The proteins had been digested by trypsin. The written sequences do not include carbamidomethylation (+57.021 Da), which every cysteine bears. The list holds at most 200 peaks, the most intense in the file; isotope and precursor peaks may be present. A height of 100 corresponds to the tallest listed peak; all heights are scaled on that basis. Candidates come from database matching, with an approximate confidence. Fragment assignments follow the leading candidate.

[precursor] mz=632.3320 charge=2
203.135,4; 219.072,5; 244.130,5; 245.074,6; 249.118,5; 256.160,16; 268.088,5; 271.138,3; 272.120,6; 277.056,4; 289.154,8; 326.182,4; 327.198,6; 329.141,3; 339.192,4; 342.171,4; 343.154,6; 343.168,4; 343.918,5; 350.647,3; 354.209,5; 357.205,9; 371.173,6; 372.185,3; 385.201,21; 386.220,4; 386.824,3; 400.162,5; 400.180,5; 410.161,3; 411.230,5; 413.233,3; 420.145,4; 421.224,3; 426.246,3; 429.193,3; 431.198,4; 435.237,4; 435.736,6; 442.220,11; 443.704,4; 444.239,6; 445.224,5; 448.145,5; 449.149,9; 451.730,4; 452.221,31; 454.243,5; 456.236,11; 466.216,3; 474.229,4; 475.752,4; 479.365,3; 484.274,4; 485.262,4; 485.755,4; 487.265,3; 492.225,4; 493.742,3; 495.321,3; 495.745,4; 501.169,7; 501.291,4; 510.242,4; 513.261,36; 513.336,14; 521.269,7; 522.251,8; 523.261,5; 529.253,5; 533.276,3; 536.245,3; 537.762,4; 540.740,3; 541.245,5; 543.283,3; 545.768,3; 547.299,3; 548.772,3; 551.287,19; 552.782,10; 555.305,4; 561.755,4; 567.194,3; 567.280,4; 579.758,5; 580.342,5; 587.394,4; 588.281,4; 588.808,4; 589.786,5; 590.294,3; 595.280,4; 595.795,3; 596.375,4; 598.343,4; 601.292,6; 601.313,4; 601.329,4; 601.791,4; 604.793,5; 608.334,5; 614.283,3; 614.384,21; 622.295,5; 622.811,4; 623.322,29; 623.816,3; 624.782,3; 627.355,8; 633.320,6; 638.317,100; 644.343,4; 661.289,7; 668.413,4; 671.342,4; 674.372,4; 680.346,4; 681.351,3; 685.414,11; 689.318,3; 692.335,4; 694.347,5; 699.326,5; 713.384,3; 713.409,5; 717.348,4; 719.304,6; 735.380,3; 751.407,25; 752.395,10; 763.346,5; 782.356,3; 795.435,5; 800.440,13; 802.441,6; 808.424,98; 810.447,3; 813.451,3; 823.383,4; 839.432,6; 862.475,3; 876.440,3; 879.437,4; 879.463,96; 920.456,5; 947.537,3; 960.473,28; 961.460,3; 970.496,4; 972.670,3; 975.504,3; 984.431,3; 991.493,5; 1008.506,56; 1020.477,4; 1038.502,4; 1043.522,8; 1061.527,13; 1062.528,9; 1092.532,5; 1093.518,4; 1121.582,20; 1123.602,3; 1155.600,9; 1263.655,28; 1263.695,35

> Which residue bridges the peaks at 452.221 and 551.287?
The residue mass of valine (V) is 99.068, which matches the gap of 99.066.

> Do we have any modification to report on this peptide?
Negative.

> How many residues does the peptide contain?
It contains 12 residues.

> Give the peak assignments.
638.317 y(5), 808.424 y(7), 879.463 y(8), 1008.506 y(9), 513.261 b(6), 452.221 y(3), 623.322 precursor-H2O^2+, 1263.655 precursor, 751.407 y(6), 385.201 b(4), 1121.582 y(10), 551.287 y(4), 256.160 b(3), 456.236 b(5), 552.782 y(10)-NH3^2+, 289.154 y(2), 608.334 b(7)-H2O, 495.745 y(9)-H2O^2+, 975.504 b(10), 533.276 y(4)-H2O, 713.384 b(8)

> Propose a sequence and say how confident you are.
AAIEAGISVYNR
ID confidence: near certain